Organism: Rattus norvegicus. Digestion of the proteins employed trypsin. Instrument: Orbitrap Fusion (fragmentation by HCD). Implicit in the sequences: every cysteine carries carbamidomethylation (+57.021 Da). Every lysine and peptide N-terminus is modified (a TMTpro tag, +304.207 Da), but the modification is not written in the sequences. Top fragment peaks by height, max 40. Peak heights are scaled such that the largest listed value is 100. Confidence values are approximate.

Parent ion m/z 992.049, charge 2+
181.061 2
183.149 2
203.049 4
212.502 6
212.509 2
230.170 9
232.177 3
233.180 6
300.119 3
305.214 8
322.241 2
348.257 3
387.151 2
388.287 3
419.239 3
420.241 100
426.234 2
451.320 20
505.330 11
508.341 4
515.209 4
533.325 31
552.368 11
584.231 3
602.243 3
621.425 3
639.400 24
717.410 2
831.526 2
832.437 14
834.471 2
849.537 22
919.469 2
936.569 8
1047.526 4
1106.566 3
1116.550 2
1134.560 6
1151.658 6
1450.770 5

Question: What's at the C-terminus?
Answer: Lysine, written K.

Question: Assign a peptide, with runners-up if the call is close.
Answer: DIPSDSQSPISTK [confident, 99%]

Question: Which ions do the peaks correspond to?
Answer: int(PSD) (300.119), whole tag (305.214), int(PSDS) (387.151), b1+ (420.241), int(QSPI) (426.234), y1+ (451.320), a2+ (505.330), int(PSDSQ) (515.209), b2+ (533.325), y2+ (552.368), int(PSDSQS) (602.243), y3+ (639.400), b4+ (717.410), y5-H2O+ (831.526), b5+ (832.437), y5+ (849.537), b6+ (919.469), y6+ (936.569), b7+ (1047.526), a8+ (1106.566), b8-H2O+ (1116.550), b8+ (1134.560), y8+ (1151.658), y11+ (1450.770)